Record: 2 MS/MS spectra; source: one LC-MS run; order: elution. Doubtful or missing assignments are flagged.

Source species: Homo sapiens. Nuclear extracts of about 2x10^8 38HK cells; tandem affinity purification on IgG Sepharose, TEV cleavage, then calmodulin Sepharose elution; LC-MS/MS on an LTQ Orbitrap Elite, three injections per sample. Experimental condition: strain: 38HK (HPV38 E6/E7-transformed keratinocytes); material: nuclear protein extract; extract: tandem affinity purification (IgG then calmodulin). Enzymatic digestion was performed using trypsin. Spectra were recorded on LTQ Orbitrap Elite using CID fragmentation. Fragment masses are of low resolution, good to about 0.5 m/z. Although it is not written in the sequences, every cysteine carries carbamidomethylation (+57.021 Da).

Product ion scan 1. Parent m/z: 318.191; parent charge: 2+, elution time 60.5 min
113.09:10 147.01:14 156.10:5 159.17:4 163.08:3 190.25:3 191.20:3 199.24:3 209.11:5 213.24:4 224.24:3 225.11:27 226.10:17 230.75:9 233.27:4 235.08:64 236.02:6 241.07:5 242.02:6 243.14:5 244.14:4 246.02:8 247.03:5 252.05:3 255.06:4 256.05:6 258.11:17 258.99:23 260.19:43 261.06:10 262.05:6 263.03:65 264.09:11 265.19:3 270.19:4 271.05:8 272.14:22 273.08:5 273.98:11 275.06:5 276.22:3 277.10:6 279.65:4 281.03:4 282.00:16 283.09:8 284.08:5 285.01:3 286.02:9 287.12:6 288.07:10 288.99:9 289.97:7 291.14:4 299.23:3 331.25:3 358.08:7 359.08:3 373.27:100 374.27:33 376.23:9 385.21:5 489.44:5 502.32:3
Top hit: unassigned
Precursor neutral mass: 634.367 Da

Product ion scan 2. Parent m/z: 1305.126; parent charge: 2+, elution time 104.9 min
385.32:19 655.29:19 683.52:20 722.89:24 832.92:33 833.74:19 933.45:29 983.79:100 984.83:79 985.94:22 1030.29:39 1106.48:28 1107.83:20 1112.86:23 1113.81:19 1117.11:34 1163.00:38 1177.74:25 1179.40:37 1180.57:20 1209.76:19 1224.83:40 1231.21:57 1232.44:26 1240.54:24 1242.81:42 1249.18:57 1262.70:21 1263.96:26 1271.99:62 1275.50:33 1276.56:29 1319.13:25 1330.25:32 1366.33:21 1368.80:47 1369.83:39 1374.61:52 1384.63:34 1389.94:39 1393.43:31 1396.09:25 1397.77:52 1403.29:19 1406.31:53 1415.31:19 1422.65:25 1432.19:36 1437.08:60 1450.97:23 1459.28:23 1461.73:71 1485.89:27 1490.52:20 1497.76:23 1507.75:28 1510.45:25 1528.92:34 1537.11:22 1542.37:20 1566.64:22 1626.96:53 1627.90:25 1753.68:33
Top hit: (-17.03)-QADVALLEETADEEEPELTASLPR - 90%
PTMs: cyclisation to pyroglutamate on the N-terminus
Theoretical neutral mass: 2608.2392 Da
Precursor neutral mass: 2608.237 Da
Order not fixed by the main ion series: Q1-A11, D12-E13, P16-S21, L22-R24
Peak labels: {"y9": 983.79, "y9 isotope": 984.83, "b15": 1626.96, "b13": 1368.80, "b13 isotope": 1369.83, "y13": 1485.89, "b15 isotope": 1627.90, "b14": 1497.76, "y10": 1112.86, "y10 isotope": 1113.81, "y3": 385.32}